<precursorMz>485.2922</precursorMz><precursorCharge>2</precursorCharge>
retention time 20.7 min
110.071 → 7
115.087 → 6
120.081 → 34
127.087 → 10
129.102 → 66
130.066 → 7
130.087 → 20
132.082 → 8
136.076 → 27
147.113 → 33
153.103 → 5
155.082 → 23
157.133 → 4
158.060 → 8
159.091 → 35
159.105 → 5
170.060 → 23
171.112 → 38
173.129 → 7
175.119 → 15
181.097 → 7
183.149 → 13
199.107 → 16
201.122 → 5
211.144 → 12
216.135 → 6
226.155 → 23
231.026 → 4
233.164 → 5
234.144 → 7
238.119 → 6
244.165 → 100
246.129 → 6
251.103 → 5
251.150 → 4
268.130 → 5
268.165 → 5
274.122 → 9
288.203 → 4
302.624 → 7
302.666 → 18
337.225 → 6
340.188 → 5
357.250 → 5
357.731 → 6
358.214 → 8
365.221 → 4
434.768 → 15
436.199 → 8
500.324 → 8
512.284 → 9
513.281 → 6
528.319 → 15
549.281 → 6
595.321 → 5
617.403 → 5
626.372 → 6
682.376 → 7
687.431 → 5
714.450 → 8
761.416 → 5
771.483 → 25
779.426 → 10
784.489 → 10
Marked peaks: 147.113: y1 +K, 244.165: y2 +P, 357.250: y3 +I, 617.403: y5 +LF, 714.450: y6 +P, 357.731: y6^2+, 771.483: y7 +G, 434.768: y8^2+ +P, 199.107: b2 +TP, 129.102: y1-H2O, 130.087: y1-NH3, 226.155: y2-H2O, 181.097: b2-H2O, 238.119: b3-H2O, 595.321: b6-H2O, 171.112: a2, 268.165: internal-GPL, 358.214: internal-PLF, 365.221: internal-PGPL, 512.284: internal-PGPLF, 120.081: imm. F
Likeliest peptide: TPGPLFIPK - secure, 99%
Modified residues: none
Formula: C48H76N10O11
Matched intensity: 52%
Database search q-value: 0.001
Source protein: soluble epoxide hydrolase (LOC100844349, A0A0Q3JLG8)
Precursor neutral mass: 968.570 Da
Stretches of unproven order: L5-F6
Probable second peptide in the scan: KFC(+57.02)LEPTSFTVK, 3+, precursor 486.26. Ions: 436.199: b3, 549.281: b4, 682.376: y6, 779.426: y7

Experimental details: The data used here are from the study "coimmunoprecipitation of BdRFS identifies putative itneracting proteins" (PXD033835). Organism: Brachypodium distachyon. Conditions of this sample: material: leaf; health: healthy; extract: co-immunoprecipitation eluate, in-gel trypsin digest. The protein sample was treated with trypsin for digestion. MS2 spectra: HCD, acquired on Q Exactive HF.